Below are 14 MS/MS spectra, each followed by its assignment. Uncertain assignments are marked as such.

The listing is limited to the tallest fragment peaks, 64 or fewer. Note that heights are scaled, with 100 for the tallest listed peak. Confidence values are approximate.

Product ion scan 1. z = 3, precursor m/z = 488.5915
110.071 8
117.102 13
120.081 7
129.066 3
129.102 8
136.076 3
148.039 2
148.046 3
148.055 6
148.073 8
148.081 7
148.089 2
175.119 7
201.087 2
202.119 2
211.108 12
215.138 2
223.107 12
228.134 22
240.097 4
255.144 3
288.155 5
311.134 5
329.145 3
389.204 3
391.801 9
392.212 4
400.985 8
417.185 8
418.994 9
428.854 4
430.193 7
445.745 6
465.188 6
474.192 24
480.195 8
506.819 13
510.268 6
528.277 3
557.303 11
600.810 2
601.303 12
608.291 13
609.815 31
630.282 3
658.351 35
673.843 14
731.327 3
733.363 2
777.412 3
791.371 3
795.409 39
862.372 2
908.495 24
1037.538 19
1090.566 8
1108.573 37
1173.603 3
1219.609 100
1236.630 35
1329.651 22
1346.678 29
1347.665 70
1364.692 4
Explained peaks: [(175.119, "y1"), (557.303, "y5"), (658.351, "y6"), (795.409, "y7"), (908.495, "y8"), (1037.538, "y9"), (1108.573, "y10"), (1236.630, "y11"), (1364.692, "y12"), (228.134, "b2"), (255.144, "y2-NH3"), (389.204, "y7-H2O++"), (445.745, "y8-H2O++"), (510.268, "y9-H2O++"), (1090.566, "y10-H2O"), (1219.609, "y11-NH3"), (609.815, "y11-H2O++"), (1346.678, "y12-H2O"), (1347.665, "y12-NH3"), (673.843, "y12-H2O++"), (211.108, "b2-NH3"), (201.087, "int AE"), (311.134, "int QAE-H2O"), (329.145, "int QAE"), (110.071, "imm. H")]
Best match: VQQAELHTGS(fo)LPR
Confidence: 85%
Protein match: Acetyl-CoA carboxylase 1 (ACACA, Q13085)

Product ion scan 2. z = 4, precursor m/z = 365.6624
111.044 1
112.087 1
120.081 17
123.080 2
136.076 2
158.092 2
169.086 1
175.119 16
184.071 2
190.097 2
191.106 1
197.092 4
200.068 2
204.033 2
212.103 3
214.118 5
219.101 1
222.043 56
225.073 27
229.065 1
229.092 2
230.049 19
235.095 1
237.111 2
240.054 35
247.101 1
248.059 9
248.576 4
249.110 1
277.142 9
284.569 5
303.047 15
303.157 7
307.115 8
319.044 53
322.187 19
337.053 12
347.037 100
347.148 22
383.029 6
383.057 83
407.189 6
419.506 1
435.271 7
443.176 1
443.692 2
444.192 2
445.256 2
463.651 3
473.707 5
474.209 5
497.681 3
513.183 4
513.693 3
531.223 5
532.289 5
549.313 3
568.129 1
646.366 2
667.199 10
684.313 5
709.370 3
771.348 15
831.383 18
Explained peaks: [(175.119, "y1"), (322.187, "y2"), (435.271, "y3"), (549.313, "y4"), (646.366, "y5"), (473.707, "y7++"), (531.223, "y8++"), (214.118, "b2"), (667.199, "b6"), (158.092, "y1-NH3"), (532.289, "y4-NH3"), (197.092, "b2-NH3"), (112.087, "imm. R-NH3"), (120.081, "imm. F"), (474.209, "y7++ M+1")]
Best match: VNNADDFPNLFR and a calcium ion in place of two protons (+37.947 Da), position not fixed by the fragments
Confidence: 40%

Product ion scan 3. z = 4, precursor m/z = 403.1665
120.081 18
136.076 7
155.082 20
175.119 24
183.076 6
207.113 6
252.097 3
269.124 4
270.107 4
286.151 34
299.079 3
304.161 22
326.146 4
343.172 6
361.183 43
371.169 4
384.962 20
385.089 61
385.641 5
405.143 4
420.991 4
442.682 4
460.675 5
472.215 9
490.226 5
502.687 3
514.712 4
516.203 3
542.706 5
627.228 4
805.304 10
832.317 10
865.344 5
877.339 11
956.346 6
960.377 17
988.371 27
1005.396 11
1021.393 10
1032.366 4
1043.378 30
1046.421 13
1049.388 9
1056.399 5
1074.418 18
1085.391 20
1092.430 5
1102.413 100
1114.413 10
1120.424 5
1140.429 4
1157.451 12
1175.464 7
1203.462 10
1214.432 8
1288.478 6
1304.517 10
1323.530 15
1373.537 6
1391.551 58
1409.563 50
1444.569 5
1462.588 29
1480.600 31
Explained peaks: no ion series assigned
Best match: unidentified

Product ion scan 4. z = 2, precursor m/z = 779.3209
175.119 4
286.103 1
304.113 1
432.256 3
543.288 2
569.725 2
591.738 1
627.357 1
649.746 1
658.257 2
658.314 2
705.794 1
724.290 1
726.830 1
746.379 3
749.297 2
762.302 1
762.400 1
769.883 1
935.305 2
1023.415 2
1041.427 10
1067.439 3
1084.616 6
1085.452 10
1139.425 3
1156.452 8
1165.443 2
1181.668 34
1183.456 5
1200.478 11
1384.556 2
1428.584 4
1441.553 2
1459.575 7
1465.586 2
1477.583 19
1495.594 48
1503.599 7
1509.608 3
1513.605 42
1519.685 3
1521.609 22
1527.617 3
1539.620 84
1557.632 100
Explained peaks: [(175.119, "y1"), (432.256, "y4"), (746.379, "y7"), (1085.452, "y10"), (1200.478, "y11"), (658.257, "y12++"), (1428.584, "y13"), (543.288, "y5-H2O"), (658.314, "y6-NH3"), (1067.439, "y10-H2O"), (1183.456, "y11-NH3"), (591.738, "y11-H2O++"), (649.746, "y12-NH3++"), (705.794, "y13-H2O++"), (1557.632, "prec")]
Best match: ELDDATEANEGLSR with a calcium ion in place of two protons (+37.947 Da); the site is not settled
Confidence: 40%

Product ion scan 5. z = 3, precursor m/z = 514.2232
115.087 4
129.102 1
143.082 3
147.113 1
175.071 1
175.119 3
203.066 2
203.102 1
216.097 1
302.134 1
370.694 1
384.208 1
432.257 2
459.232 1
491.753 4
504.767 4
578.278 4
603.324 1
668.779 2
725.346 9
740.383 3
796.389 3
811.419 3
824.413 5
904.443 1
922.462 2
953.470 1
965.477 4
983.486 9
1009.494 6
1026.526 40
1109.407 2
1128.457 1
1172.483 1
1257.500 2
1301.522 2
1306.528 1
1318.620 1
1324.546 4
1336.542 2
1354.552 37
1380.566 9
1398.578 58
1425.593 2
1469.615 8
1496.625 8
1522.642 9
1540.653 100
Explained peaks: no ion series assigned
Best match: not identified

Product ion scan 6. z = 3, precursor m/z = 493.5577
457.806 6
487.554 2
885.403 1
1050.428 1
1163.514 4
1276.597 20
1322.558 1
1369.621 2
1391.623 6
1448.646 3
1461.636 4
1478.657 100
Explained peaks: [(1050.428, "y8"), (1163.514, "y9"), (1276.597, "y10"), (1391.623, "y11"), (487.554, "prec-H2O+++"), (1478.657, "prec")]
Best match: SDLLLEGFNNYR plus a calcium ion in place of two protons (+37.947 Da), site not determined
Confidence: 40%

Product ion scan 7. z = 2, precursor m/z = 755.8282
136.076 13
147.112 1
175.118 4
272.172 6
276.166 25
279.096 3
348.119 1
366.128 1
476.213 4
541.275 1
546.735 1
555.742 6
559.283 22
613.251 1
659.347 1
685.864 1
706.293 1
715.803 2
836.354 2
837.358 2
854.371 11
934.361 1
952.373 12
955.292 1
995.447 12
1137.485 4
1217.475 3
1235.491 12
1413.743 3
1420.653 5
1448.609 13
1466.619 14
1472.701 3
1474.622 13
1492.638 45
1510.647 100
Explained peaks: [(175.118, "y1"), (276.166, "y2"), (559.283, "y5"), (995.447, "y9"), (555.742, "y10++"), (613.251, "y11++"), (706.293, "y12++"), (952.373, "b8"), (1235.491, "b11"), (541.275, "y5-H2O"), (348.119, "y6-NH3++"), (546.735, "y10-H2O++"), (934.361, "b8-H2O"), (1217.475, "b11-H2O"), (1510.647, "prec")]
Best match: VWDDGIIDPADTR + a calcium ion in place of two protons (+37.947 Da) (site open)
Confidence: 90%
Protein match: Methylcrotonoyl-CoA carboxylase beta chain, mitochondrial (MCCC2, Q9HCC0)

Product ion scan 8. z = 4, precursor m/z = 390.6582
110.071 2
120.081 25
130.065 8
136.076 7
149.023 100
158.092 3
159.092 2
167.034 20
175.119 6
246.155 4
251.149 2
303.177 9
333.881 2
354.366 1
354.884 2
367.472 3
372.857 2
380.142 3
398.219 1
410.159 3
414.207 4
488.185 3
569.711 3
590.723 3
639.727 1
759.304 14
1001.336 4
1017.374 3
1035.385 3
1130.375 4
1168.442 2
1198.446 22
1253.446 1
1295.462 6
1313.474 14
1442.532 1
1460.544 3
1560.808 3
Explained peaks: [(175.119, "y1"), (246.155, "y2"), (303.177, "y3"), (410.159, "y6++"), (1035.385, "y8"), (1198.446, "y9"), (1313.474, "y10"), (1460.544, "y11"), (158.092, "y1-NH3"), (1017.374, "y8-H2O"), (590.723, "y9-H2O++"), (1295.462, "y10-H2O"), (1442.532, "y11-H2O"), (380.142, "int YSE"), (120.081, "imm. F"), (136.076, "imm. Y"), (159.092, "imm. W")]
Best match: VFDYSEYWEGAR and a calcium ion in place of two protons (+37.947 Da), position not fixed by the fragments
Confidence: 90%
Protein match: Pyruvate carboxylase, mitochondrial (PC, P11498)

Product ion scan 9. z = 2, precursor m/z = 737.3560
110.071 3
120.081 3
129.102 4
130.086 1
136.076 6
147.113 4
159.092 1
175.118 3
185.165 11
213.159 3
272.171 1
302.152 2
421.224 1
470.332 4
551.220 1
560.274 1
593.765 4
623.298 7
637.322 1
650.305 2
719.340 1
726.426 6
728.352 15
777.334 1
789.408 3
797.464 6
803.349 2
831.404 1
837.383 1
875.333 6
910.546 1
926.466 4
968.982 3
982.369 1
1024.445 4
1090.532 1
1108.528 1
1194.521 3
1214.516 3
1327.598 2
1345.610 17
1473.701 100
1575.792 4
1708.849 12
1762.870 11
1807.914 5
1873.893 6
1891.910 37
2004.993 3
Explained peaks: [(147.113, "y1"), (470.332, "y4"), (637.322, "y5"), (1108.528, "y9"), (623.298, "y10++"), (837.383, "b7"), (551.220, "b9++"), (1214.516, "b10"), (1327.598, "b11"), (129.102, "y1-H2O"), (130.086, "y1-NH3"), (1090.532, "y9-H2O"), (728.352, "prec-H2O++"), (1473.701, "prec"), (110.071, "imm. H"), (159.092, "imm. W")]
Best match: VEHWGLDEPLLK + a calcium ion in place of two protons (+37.947 Da) (site open)
Confidence: 40%

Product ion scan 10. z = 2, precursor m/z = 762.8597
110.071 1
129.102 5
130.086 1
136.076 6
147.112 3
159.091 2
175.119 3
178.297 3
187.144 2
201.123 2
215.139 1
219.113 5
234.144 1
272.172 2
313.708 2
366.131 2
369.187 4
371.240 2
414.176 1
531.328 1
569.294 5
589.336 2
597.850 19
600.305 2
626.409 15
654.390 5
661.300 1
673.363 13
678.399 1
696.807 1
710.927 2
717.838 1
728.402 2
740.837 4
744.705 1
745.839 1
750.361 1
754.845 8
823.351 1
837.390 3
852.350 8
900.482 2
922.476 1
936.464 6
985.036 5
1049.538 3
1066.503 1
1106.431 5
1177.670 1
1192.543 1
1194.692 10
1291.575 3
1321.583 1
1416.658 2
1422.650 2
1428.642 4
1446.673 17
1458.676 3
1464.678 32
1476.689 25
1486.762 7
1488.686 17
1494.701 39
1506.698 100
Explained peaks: no ion series assigned
Best match: no peptide assigned

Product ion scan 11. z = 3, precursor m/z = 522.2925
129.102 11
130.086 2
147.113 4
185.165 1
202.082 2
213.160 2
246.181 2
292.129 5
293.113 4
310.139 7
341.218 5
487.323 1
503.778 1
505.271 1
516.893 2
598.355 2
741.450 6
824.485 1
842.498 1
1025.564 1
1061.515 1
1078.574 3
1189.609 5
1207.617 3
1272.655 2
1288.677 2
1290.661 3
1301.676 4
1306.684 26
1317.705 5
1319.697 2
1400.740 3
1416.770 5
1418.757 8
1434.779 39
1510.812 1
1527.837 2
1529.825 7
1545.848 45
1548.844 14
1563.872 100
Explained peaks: [(147.113, "y1"), (246.181, "y2"), (487.323, "y4"), (505.271, "y8++"), (129.102, "b2++"), (1319.697, "b11"), (1418.757, "b12"), (130.086, "y1-NH3"), (1290.661, "y11-H2O"), (1061.515, "b9-NH3"), (1301.676, "b11-H2O"), (1400.740, "b12-H2O")]
Best match: KKVEAQLQELQVK + an aluminium ion in place of three protons (+23.958 Da) (site open)
Confidence: 40%

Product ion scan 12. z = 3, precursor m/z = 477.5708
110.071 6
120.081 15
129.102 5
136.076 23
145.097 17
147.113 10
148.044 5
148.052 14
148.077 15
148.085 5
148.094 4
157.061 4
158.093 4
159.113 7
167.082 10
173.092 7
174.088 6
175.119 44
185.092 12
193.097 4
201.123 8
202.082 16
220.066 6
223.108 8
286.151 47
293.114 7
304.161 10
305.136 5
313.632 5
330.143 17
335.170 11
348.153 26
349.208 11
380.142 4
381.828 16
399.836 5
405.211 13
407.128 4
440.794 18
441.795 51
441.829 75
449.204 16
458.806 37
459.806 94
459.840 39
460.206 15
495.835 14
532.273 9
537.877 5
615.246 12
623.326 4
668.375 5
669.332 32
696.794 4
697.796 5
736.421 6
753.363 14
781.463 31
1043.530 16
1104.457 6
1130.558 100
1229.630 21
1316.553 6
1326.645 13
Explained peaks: [(175.119, "y1"), (304.161, "y2"), (532.273, "y4"), (669.332, "y5"), (335.170, "y5++"), (1043.530, "y8"), (1130.558, "y9"), (1229.630, "y10"), (202.082, "b2"), (158.093, "y1-NH3"), (286.151, "y2-H2O"), (174.088, "a2"), (110.071, "imm. H"), (120.081, "imm. F")]
Best match: NSVSNFLHS(fo)LER
Confidence: 90%
Protein match: Acetyl-CoA carboxylase 1 (ACACA, Q13085)

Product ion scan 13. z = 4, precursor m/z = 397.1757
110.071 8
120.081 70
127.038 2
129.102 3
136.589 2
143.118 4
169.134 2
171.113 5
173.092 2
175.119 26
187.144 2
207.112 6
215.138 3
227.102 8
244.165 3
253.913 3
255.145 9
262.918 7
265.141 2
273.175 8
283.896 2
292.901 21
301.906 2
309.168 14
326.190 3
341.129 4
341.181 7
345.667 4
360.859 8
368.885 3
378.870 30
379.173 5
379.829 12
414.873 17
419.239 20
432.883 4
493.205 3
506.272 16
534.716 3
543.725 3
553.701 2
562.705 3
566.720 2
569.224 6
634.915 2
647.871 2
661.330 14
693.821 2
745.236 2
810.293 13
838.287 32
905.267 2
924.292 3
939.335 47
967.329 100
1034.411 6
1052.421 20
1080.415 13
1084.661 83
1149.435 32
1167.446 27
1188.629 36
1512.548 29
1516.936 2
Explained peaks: [(175.119, "y1"), (136.589, "y2++"), (419.239, "y3"), (506.272, "y4"), (838.287, "b8"), (967.329, "b9"), (1080.415, "b10"), (1167.446, "b11"), (255.145, "y2-NH3"), (1149.435, "b11-H2O"), (810.293, "a8"), (939.335, "a9"), (1052.421, "a10"), (120.081, "imm. F")]
Best match: AEAEAQAEELSFPR with a calcium ion in place of two protons (+37.947 Da); the site is not settled
Confidence: 40%

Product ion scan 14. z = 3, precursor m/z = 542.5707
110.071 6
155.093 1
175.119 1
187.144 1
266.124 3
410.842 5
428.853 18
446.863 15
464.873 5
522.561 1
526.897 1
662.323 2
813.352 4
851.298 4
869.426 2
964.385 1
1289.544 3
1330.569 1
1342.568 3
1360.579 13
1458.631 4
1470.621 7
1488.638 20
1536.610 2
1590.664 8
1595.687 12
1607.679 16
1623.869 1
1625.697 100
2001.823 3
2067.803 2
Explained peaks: [(175.119, "y1"), (662.323, "y6"), (1289.544, "y11"), (1360.579, "y12"), (1488.638, "y13"), (266.124, "b2"), (851.298, "b7"), (964.385, "b8"), (1342.568, "y12-H2O"), (1470.621, "y13-H2O"), (813.352, "prec++"), (1625.697, "prec"), (110.071, "imm. H")]
Best match: HQAFEAELSANQSR and a calcium ion in place of two protons (+37.947 Da), position not fixed by the fragments
Confidence: 40%

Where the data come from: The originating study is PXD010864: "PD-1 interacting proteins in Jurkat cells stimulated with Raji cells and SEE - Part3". Source organism: Homo sapiens. Proteolytic enzyme: trypsin. MS/MS acquired on Orbitrap Fusion Lumos. Peaks come from MaxQuant's processed lists, in which most multiply charged fragments are given as 1+.